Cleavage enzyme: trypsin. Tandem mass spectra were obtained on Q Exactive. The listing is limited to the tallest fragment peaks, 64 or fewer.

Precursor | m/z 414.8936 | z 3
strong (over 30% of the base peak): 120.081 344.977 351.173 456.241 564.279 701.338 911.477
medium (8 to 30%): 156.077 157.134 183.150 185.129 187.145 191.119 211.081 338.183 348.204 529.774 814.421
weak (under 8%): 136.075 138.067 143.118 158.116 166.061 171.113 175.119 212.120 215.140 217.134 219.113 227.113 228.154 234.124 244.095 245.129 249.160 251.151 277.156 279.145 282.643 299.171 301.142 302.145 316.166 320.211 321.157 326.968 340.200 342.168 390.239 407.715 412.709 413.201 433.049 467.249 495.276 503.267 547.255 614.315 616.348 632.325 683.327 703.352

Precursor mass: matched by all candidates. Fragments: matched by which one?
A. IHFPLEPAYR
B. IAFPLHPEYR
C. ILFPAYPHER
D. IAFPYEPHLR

The peptide is IAFPLHPEYR (B).

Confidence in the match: firm, 99%
Fragment annotation:
120.081  imm(F)
136.075  imm(Y)
157.134  a2
175.119  y1
185.129  b2
191.119  internal AF-CO
217.134  internal FP-CO
219.113  internal AF
245.129  internal FP
251.151  internal LH
282.643  y4^2
316.166  internal AFP
321.157  y2-NH3
338.183  y2
340.200  b6^2
342.168  y5-H2O^2
348.204  internal PLH
351.173  y5^2
407.715  y6^2
456.241  y7^2
495.276  internal FPLH
529.774  y8^2
547.255  y4-NH3
564.279  y4
683.327  y5-H2O
701.338  y5
814.421  y6
911.477  y7